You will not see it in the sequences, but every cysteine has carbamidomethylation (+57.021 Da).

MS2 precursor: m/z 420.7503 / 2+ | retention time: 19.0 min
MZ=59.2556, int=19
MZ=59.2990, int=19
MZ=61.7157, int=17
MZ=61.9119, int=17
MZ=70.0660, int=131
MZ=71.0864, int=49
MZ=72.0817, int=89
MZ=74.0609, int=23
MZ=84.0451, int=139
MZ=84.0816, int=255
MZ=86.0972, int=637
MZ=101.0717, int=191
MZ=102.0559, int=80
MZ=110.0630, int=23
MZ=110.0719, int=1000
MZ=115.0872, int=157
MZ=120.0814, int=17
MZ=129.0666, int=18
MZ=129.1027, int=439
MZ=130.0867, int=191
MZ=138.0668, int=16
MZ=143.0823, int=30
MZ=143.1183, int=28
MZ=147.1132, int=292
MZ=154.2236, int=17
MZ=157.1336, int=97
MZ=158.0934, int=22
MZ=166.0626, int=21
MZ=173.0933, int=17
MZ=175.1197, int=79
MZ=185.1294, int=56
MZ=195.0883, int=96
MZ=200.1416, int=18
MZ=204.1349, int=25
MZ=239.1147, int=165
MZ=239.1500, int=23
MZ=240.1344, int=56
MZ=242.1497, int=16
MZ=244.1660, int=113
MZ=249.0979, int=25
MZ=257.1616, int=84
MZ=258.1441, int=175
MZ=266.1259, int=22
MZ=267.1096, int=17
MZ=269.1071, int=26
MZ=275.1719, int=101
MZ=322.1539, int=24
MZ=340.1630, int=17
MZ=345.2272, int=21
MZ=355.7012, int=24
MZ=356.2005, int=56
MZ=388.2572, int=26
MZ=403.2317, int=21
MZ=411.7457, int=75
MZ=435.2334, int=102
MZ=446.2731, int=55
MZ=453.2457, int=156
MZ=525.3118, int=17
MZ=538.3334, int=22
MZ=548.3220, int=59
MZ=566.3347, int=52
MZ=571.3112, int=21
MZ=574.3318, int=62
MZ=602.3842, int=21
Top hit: HTTLIQK
P(correct): 0.99
Molecular formula: C37H65N11O11
Precursor error: -0.5 ppm
Explained intensity: 71%
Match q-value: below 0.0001
Protein: Peroxisomal membrane protein PEX14 (Pex14, Q9VPB8)
Species: Drosophila melanogaster
Precursor neutral mass: 839.486 Da
Residues whose order the peaks leave open: H1-T2
Labelled peaks:
- imm T, 74.06
- imm Q-NH3, 84.05
- imm K-NH3, 84.08
- imm L/I, 86.10
- imm Q, 101.07
- imm H, 110.07
- y1-H2O+, 129.10
- y1-NH3+, 130.09
- y1+, 147.11
- b2+, 239.11
- internal IQ, 242.15
- y2-H2O+, 257.16
- y2-NH3+, 258.14
- y2+, 275.17
- b3-H2O+, 322.15
- b3+, 340.16
- y3+, 388.26
- prec-H2O++, 411.75
- b4-H2O+, 435.23
- b4+, 453.25
- a5+, 538.33
- b5-H2O+, 548.32
- b5+, 566.33
- y5+, 602.38

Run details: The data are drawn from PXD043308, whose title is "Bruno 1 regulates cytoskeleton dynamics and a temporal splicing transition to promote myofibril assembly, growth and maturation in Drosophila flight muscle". Sample from Drosophila melanogaster. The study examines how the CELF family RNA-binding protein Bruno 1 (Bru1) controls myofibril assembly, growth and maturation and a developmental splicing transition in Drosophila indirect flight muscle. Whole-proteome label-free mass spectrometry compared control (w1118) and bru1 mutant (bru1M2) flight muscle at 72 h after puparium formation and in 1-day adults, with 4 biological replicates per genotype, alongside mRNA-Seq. Experimental condition: material: flight muscle. Enzyme used for proteolysis: trypsin. Spectra were recorded on Q Exactive HF using HCD fragmentation.